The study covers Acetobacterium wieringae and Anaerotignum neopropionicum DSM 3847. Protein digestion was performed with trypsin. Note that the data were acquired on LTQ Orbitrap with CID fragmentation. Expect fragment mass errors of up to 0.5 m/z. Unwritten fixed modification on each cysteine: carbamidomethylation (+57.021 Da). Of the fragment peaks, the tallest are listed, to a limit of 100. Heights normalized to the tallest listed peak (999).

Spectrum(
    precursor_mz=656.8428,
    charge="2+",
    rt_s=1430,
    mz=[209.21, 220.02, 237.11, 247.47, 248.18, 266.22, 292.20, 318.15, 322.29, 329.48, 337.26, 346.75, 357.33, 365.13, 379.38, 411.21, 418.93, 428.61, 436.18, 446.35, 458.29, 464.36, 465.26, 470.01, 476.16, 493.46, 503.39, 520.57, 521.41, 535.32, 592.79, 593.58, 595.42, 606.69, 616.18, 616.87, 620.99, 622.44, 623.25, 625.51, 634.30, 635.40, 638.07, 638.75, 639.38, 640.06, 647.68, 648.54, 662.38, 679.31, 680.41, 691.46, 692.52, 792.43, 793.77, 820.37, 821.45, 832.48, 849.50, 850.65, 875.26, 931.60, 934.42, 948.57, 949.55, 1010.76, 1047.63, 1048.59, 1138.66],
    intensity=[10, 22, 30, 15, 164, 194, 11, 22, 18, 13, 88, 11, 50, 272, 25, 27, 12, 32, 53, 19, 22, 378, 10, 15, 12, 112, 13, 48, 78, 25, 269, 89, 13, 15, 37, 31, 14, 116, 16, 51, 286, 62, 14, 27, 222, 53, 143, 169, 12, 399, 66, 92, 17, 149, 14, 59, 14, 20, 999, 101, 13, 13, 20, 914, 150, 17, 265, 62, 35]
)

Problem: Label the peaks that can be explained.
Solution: 322.29: y2; 379.38: y3; 493.46: y4; 622.44: y5; 679.31: y6; 792.43: y7; 849.50: y8; 948.57: y9; 1047.63: y10; 592.79: y11^2+; 266.22: b3; 365.13: b4; 464.36: b5; 521.41: b6; 634.30: b7; 691.46: b8; 820.37: b9; 1138.66: b12; 248.18: b3-H2O; 337.26: a4; 647.68: p-H2O^2+; 465.26: b5 isotope; 623.25: y5 isotope; 635.40: b7 isotope; 680.41: y6 isotope; 692.52: b8 isotope; 821.45: b9 isotope; 850.65: y8 isotope; 949.55: y9 isotope; 1048.59: y10 isotope

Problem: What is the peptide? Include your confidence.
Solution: GAHVVGIGENGFR (99%)

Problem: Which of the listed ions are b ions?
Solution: b3, b4, b5, b6, b7, b8, b9 and b12.

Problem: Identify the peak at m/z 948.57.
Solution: It is y9 at m/z 948.57: the last 9 residues (VGIGENGFR), charge 1+.